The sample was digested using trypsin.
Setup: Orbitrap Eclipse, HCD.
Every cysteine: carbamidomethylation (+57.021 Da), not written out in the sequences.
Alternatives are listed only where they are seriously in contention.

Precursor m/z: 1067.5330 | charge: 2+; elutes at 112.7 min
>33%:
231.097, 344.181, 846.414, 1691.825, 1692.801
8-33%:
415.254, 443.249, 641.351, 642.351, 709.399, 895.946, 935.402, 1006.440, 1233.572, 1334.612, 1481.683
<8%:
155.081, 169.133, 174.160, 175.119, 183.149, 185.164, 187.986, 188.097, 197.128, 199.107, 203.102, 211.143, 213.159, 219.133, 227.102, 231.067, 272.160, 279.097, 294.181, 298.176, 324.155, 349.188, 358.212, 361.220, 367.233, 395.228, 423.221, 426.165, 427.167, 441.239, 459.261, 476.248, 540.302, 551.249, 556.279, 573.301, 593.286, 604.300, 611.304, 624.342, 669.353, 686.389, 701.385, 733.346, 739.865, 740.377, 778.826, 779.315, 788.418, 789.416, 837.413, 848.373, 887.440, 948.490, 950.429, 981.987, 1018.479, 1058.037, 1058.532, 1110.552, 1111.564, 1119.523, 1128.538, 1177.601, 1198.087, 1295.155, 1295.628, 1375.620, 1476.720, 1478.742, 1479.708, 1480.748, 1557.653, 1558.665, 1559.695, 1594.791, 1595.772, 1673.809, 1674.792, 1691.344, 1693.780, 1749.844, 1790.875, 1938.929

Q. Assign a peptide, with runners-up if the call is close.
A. TEIVPLFTNLASDEQDSVR
ID confidence: 0.99

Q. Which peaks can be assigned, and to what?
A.
1691.83	y15
344.18	b3
231.10	b2
846.41	y15^2
1006.44	y9
415.25	a4
1334.61	y12
1481.68	y13
935.40	y8
1233.57	y11
895.95	y16^2
443.25	b4
733.35	y6
211.14	int(PL)
1119.52	y10
197.13	int(VP)
183.15	int(PL-CO)
361.22	y3
358.21	int(PLF)
837.41	y15-H2O^2
686.39	int(PLFTNL)
203.10	a2
1058.53	prec-H2O^2
848.37	y7
1674.79	y15-NH3
1790.88	y16
175.12	y1
1673.81	y15-H2O
169.13	int(VP-CO)
459.26	int(PLFT)
185.16	int(IV-CO)
604.30	y5
540.30	b5
573.30	int(PLFTN)
887.44	y16-NH3^2
213.16	int(IV)
272.16	int(LAS)
476.25	y4

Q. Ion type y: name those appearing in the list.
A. y1, y3, y4, y5, y6, y7, y8, y9, y10, y11, y12, y13, y15 and y16.

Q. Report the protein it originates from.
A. Protein phosphatase 2, regulatory subunit A, beta (Ppp2r1b, A0A8C2N0K7), residues 215 to 233.